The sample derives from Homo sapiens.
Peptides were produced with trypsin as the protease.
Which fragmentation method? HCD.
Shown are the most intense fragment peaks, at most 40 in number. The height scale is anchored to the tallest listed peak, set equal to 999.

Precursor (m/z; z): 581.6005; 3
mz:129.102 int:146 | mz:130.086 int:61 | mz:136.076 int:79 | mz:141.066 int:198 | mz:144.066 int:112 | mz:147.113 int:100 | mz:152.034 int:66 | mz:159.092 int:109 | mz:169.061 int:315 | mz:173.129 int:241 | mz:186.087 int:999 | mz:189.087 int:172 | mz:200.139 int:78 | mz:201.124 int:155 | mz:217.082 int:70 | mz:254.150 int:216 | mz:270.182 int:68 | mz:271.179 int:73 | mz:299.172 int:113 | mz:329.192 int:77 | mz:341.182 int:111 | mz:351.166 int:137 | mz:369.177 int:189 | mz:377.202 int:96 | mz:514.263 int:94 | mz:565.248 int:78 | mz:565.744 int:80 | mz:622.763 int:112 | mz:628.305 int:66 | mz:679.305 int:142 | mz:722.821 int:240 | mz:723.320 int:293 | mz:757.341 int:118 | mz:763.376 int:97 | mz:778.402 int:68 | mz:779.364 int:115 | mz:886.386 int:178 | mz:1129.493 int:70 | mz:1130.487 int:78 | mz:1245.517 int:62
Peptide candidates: {"ANISLDGWEENHTEK": "99%"}
PTMs: none | Molecular formula: C74H111N21O28 | Matched intensity: 73% | Backbone bonds with an ion: 11 of 14 | Species: Homo sapiens
Matched peaks:
mz:129.102 int:146 [y1-H2O] | mz:130.086 int:61 [y1-NH3] | mz:136.076 int:79 [n/a] | mz:141.066 int:198 [n/a] | mz:144.066 int:112 [n/a] | mz:147.113 int:100 [y1] | mz:152.034 int:66 [n/a] | mz:159.092 int:109 [imm W] | mz:169.061 int:315 [b2-NH3] | mz:173.129 int:241 [int. IS-CO] | mz:186.087 int:999 [b2] | mz:189.087 int:172 [n/a] | mz:200.139 int:78 [n/a] | mz:201.124 int:155 [int. IS] | mz:217.082 int:70 [n/a] | mz:254.150 int:216 [n/a] | mz:270.182 int:68 [n/a] | mz:271.179 int:73 [a3] | mz:299.172 int:113 [b3] | mz:329.192 int:77 [n/a] | mz:341.182 int:111 [n/a] | mz:351.166 int:137 [n/a] | mz:369.177 int:189 [b4-NH3] | mz:377.202 int:96 [y3] | mz:514.263 int:94 [y4] | mz:565.248 int:78 [y9^2+] | mz:565.744 int:80 [y9^2+ isotope] | mz:622.763 int:112 [y10^2+] | mz:628.305 int:66 [y5] | mz:679.305 int:142 [y11^2+] | mz:722.821 int:240 [y12^2+] | mz:723.320 int:293 [y12^2+ isotope] | mz:757.341 int:118 [y6] | mz:763.376 int:97 [n/a] | mz:778.402 int:68 [n/a] | mz:779.364 int:115 [y13^2+] | mz:886.386 int:178 [y7] | mz:1129.493 int:70 [y9] | mz:1130.487 int:78 [y9 isotope] | mz:1245.517 int:62 [n/a]